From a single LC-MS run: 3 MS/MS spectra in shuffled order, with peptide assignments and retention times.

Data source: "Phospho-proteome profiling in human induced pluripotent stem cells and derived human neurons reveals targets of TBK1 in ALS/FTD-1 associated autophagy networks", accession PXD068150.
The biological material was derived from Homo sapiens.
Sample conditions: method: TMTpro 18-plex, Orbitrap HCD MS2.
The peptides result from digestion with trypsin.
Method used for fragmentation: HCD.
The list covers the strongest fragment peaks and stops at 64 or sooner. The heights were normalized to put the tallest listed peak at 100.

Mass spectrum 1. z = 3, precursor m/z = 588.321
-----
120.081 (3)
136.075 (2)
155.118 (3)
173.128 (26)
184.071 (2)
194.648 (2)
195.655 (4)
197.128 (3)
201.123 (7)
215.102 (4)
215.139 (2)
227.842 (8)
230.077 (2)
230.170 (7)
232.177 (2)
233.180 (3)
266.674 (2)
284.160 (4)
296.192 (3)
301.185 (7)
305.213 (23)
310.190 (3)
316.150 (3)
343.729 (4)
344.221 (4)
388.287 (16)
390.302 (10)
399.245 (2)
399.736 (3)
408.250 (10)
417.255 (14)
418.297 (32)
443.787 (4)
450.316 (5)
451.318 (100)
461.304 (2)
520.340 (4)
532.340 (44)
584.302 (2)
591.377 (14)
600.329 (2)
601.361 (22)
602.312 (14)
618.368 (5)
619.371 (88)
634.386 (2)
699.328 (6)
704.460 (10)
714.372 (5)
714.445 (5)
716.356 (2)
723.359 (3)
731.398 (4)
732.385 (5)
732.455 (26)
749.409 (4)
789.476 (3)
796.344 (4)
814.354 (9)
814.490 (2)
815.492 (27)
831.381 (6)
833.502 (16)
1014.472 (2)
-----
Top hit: (tmtpro)-INSITVDNC(triox)K(tmtpro)
Chance of being right: 0.90
What each peak is: 173.13 SI-CO internal, 197.13 IT-H2O internal, 201.12 SI internal, 215.10 VD internal, 215.14 IT internal, 230.08 DN internal, 305.21 cleaved tag, 316.15 TVD internal, 390.30 a1, 418.30 b1, 451.32 y1, 532.34 b2, 584.30 y2-H2O, 591.38 a3, 601.36 b3-H2O, 602.31 y2, 619.37 b3, 699.33 y3-NH3, 704.46 a4, 714.45 b4-H2O, 716.36 y3, 732.46 b4, 814.35 y4-NH3, 815.49 b5-H2O, 831.38 y4, 833.50 b5, 1014.47 y6-NH3
Retention time: 152.2 min

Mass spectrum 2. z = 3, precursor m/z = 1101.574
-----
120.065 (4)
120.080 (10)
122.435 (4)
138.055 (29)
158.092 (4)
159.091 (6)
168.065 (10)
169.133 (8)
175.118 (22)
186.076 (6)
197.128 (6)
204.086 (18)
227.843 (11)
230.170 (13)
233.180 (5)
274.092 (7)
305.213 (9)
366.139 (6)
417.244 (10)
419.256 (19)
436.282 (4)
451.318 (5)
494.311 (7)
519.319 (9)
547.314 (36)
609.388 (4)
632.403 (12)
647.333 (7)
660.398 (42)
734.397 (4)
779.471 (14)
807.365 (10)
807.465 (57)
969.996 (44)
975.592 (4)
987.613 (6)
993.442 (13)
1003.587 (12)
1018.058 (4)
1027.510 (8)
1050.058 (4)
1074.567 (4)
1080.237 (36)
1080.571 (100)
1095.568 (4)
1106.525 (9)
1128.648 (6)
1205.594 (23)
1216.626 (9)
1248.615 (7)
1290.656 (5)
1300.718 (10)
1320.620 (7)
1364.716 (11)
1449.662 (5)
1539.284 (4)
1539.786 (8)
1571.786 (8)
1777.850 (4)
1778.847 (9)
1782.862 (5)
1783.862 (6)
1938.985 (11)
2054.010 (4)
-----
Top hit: (tmtpro)-NQLFPVVM(ox)N(deam)GK(tmtpro)EDVLWC(cam)TELER
Chance of being right: 0.99
What each peak is: 120.08 imm(F), 158.09 y1-NH3, 159.09 imm(W), 169.13 PV-CO internal, 175.12 y1, 197.13 PV internal, 305.21 cleaved tag, 417.24 y3, 419.26 b1, 519.32 a2, 547.31 b2, 632.40 a3, 647.33 y5, 660.40 b3, 734.40 N(deam)GK(tmtpro)E internal, 779.47 a4, 807.37 y6, 807.47 b4, 970.00 y13²⁺, 975.59 a6, 993.44 y7, 1003.59 b6, 1027.51 y14²⁺, 1080.24 precursor-CH4SO³⁺, 1080.57 precursor-CH4SO³⁺ 13C, 1095.57 precursor-H2O³⁺, 1106.53 y8, 1205.59 y9, 1216.63 y18-CH4SO²⁺, 1248.62 y18²⁺, 1300.72 b9-CH4SO, 1320.62 y10, 1364.72 b9, 1449.66 y11, 1938.99 y13, 2054.01 y14
Retention time: 192.9 min

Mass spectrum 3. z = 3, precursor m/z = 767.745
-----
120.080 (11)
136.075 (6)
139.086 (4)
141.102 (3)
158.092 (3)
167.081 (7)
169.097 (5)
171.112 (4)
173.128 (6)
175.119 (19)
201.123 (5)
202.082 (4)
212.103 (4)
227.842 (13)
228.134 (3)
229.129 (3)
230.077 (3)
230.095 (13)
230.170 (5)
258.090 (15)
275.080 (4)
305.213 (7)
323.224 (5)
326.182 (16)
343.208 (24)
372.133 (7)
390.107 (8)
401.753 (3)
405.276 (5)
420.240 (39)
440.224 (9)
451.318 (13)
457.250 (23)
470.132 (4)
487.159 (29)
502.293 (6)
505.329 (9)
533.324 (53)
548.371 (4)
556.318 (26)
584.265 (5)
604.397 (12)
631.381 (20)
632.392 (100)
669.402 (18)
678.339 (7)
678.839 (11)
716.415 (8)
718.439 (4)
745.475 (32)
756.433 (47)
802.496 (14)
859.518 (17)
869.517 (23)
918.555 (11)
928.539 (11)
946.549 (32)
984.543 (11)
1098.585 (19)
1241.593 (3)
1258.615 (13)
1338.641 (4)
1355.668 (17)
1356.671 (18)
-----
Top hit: (tmtpro)-DLVIGGSPC(cam)NDLSIVNPAR
Chance of being right: 0.99
What each peak is: 141.10 PA-CO internal, 158.09 y1-NH3, 169.10 PA internal, 171.11 IG internal, 173.13 LS-CO internal, 175.12 y1, 201.12 LS internal, 202.08 GGS internal, 212.10 NP internal, 228.13 IGG internal, 229.13 y4²⁺, 230.08 ND internal, 230.10 PC(cam)-CO internal, 258.09 PC(cam) internal, 275.08 C(cam)N internal, 305.21 cleaved tag, 326.18 y3-NH3, 343.21 y3, 372.13 PC(cam)N internal, 390.11 C(cam)ND internal, 420.24 b1, 440.22 y4-NH3, 457.25 y4, 487.16 PC(cam)ND internal, 505.33 a2, 533.32 b2, 556.32 y5, 604.40 a3, 632.39 b3, 669.40 y6, 678.34 y12²⁺, 678.84 y12²⁺ 13C, 745.48 b4, 756.43 y7, 802.50 b5, 859.52 b6, 869.52 y8, 918.56 a7, 928.54 b7-H2O, 946.55 b7, 984.54 y9, 1098.59 y10, 1241.59 y11-NH3, 1258.62 y11, 1338.64 y12-NH3, 1355.67 y12, 1356.67 y12 13C
Retention time: 175.8 min